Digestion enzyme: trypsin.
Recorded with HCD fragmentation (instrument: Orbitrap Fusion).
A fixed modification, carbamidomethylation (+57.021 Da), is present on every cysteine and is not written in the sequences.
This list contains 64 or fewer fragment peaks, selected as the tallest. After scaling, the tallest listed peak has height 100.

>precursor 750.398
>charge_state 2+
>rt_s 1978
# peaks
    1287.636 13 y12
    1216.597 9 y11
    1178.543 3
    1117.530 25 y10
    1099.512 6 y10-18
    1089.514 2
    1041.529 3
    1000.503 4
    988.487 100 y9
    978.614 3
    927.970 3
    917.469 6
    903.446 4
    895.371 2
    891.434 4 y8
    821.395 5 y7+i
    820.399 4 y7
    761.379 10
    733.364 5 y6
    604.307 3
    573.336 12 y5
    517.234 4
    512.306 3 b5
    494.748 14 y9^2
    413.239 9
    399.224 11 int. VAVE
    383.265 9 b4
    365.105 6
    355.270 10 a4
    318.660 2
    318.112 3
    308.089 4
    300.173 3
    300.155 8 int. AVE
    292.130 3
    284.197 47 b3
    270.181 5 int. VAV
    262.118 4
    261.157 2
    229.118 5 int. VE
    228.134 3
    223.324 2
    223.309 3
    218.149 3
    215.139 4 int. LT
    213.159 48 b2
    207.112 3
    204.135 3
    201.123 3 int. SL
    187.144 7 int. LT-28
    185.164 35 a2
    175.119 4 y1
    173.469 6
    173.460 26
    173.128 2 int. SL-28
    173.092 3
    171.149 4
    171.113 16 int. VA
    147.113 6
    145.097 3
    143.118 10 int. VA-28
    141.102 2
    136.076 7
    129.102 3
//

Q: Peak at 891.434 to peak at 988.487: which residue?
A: The residue mass of proline (P) is 97.053, which matches the gap of 97.053.

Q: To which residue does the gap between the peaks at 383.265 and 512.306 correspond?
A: The peaks are 129.041 apart, matching glutamate (E) with residue mass 129.043.

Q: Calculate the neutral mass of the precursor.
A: 1498.781 Da, i.e. (m/z − 1.00728) × 2.

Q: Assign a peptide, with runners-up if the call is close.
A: IVAVEPASCPSLTR
Probability correct: 99%